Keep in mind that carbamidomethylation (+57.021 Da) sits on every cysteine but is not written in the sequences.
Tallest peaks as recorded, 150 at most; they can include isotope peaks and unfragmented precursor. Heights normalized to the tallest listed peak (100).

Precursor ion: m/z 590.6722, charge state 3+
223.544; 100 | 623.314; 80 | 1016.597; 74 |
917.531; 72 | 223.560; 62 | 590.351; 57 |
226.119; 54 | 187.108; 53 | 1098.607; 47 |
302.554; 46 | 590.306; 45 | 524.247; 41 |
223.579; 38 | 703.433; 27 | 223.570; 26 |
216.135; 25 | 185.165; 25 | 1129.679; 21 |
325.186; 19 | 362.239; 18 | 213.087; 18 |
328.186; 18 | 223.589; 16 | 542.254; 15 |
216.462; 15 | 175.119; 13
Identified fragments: 362.239 [y3], 703.433 [y6], 917.531 [y8], 1016.597 [y9], 1129.679 [y10], 542.254 [b5], 213.087 [b2-NH3], 524.247 [b5-H2O], 623.314 [b6-H2O], 325.186 [internal PQV], 328.186 [internal IVD]
Suggested sequence: QTSPQVIVDVLDISKK (very likely)
PTMs: none; Formula: C78H136N20O26; Calculated mass: 1768.9935 Da; Mass error: +0.7 ppm; Explained intensity: 39%; Measured neutral mass: 1768.995 Da

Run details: In terms of species, the sample is from Cajanus cajan. Sample details: material: leaf. Proteolysis: trypsin. The experiment used Q Exactive HF as its mass spectrometer.